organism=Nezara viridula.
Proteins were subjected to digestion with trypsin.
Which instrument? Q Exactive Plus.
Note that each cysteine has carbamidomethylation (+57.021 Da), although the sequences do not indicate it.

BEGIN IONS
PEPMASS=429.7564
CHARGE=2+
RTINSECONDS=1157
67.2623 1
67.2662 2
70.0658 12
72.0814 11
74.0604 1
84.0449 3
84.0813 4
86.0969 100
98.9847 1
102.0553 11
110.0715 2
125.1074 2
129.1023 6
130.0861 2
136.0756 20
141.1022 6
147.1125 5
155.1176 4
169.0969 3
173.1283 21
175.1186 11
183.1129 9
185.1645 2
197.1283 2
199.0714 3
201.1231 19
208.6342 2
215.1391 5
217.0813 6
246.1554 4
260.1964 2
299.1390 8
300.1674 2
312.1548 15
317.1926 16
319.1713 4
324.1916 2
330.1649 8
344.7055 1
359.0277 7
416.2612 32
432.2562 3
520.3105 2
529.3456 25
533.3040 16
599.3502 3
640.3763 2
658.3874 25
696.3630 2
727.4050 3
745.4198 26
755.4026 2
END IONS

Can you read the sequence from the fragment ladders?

With m/z 429.7564 and charge 2+, the precursor has a neutral mass of 857.498 Da.

y series (read from the C-terminus; start 19.018, water plus a proton):
y1 175.1186: +156.1008 = R
y2 246.1554: +71.0368 = A
y3 317.1926: +71.0372 = A
y4 416.2612: +99.0686 = V
y5 529.3456: +113.0844 = L/I
y6 658.3874: +129.0418 = E
y7 745.4198: +87.0324 = S
How far from the last y ion to MH+? 113.09 = L/I

b ions read from the N-terminal end; the starting point is a proton (1.007):
b2 201.1231: +200.1158 = a gap that could be L/I + S, or T + V
b3 330.1649: +129.0418 = E

LSEIVAAR, calculated mass 857.497 Da, is the peptide that was matched. The ladders do not distinguish L from I.

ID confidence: 99%
Assigned peaks:
y1 175.1186
y2 246.1554
y3 317.1926
y4 416.2612
y4++ 208.6342
y5 529.3456
y6 658.3874
y7 745.4198
b2 201.1231
b3 330.1649
y3-NH3 300.1674
y6-H2O 640.3763
y7-H2O 727.4050
b2-H2O 183.1129
b3-H2O 312.1548
a2 173.1283
internal-SE-H2O 199.0714
internal-SE 217.0813
imm. V 72.0814
imm. E-H2O 84.0449
imm. L/I 86.0969
imm. E 102.0553